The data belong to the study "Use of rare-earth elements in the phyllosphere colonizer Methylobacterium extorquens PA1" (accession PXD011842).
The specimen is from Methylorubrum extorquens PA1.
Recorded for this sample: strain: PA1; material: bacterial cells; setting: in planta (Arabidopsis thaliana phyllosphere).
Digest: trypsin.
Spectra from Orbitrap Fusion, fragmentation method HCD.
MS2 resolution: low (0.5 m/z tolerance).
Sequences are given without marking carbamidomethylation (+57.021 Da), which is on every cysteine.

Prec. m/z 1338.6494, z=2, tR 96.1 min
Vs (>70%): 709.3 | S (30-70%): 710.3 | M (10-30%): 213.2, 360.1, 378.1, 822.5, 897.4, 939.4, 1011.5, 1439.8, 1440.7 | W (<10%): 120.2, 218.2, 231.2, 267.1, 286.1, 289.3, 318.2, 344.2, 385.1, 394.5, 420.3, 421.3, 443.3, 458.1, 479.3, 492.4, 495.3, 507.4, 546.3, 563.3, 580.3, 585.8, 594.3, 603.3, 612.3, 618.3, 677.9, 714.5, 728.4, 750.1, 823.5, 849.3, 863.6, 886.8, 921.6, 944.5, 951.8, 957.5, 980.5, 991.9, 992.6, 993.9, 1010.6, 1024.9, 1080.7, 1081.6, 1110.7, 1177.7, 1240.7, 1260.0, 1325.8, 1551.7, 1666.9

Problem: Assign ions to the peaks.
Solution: y2 +AK 218.2; y3 +A 289.3; y5 +YC 612.3; y6 +P 709.3; y7 +L 822.5; y9 +EE 1080.7; y12 +PYV 1439.8; y14 +VQ 1666.9; b2 +IV 213.2; b3 +F 360.1; b4 +F 507.4; b8 939.4; b9 +A 1010.6; y5-H2O 594.3; b8-H2O 921.6; b9-H2O 992.6; a4 479.3; a10 1081.6; immonium F 120.2; y6 isotope 710.3; y7 isotope 823.5; y12 isotope 1440.7

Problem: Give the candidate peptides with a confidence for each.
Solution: IVFFTSEDAVQPYVEELPYCAAK [very high]

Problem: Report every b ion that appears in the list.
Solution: b2, b3, b4, b8 and b9.

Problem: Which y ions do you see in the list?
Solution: y2, y3, y5, y6, y7, y9, y12 and y14.

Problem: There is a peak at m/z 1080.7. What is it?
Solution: The peak at m/z 1080.7 belongs to y9, i.e. the last 9 residues (EELPYCAAK), charge 1+.